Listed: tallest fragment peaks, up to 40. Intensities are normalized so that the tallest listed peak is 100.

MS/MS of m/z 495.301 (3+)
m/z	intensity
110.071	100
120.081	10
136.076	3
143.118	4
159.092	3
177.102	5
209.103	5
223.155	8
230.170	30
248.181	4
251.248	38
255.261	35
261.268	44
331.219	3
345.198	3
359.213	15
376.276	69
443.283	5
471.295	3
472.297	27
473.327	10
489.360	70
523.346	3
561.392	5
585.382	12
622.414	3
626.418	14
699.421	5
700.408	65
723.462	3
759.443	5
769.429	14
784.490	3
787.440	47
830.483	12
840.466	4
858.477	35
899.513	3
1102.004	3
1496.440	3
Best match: [TMT6plex]-EILDSAHIK[TMT6plex]
Probability: 0.99
Chemical formula: C61[13C]8H116N14[15N]2O19; Calculated mass: 1482.8812 Da; From protein: Dynactin 3 (MGAL_10B068847, A0A8B6HTG9); Location: 116-124; Organism: Mytilus galloprovincialis; Measured neutral mass: 1482.881 Da; Residues the ladder does not order: none
Fragment annotation:
| m/z | ion |
|---|---|
| 110.071 | immonium H |
| 209.103 | internal-AH |
| 230.170 | whole tag |
| 331.219 | a1 |
| 359.213 | b1 |
| 376.276 | y1 |
| 472.297 | b2 |
| 489.360 | y2 |
| 585.382 | b3 |
| 626.418 | y3 |
| 700.408 | b4 |
| 759.443 | a5 |
| 769.429 | b5-H2O |
| 784.490 | y5 |
| 787.440 | b5 |
| 830.483 | a6 |
| 840.466 | b6-H2O |
| 858.477 | b6 |
| 899.513 | y6 |

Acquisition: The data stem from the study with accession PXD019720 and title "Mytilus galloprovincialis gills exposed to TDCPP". Taxonomy: Mytilus galloprovincialis. The sample: run type: fraction series; material: gills; mixed conditions: control, solvent control (acetone) and TDCPP 10 µg/L at 7 and 28 days; extract: high pH reversed-phase peptide fraction; fraction: fraction 6. Protein cleavage by trypsin. Measurements were performed with LTQ Orbitrap Elite as the instrument.